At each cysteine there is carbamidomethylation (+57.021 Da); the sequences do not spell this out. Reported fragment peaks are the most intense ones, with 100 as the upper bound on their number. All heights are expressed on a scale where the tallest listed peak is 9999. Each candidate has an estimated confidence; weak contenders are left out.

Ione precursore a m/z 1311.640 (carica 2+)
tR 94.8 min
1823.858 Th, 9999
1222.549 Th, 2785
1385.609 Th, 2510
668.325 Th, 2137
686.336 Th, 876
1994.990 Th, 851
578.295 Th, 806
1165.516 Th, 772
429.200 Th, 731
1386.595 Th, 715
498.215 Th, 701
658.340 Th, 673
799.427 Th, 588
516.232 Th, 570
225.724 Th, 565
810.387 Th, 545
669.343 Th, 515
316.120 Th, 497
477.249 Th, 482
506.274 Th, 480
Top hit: SLGEEIGIPIEVYGPEETMTGICK - 90%
PTMs: only the fixed ones
Explained intensity: 87%
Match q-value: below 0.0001
From protein: ATP citrate synthase (LOC101246135, A0A3Q7G917)
Residues: 390-413
Protein's organism: Solanum lycopersicum
Peak labels:
| m/z | ion |
|---|---|
| 477.25 | y4 |
| 578.30 | y5 |
| 810.39 | y7 |
| 1165.52 | y10 |
| 1222.55 | y11 |
| 1385.61 | y12 |
| 1823.86 | y16 |
| 516.23 | b5 |
| 686.34 | b7 |
| 799.43 | b8 |
| 498.22 | b5-H2O |
| 668.33 | b7-H2O |
| 658.34 | a7 |
| 429.20 | LGEE internal |

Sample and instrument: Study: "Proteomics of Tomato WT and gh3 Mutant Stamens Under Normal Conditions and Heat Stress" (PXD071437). In terms of species, the sample is from Solanum lycopersicum. Sample details: strain: Micro-Tom; material: stamens from 10 mm floral buds. Digestion was done with trypsin. The instrument was Q Exactive.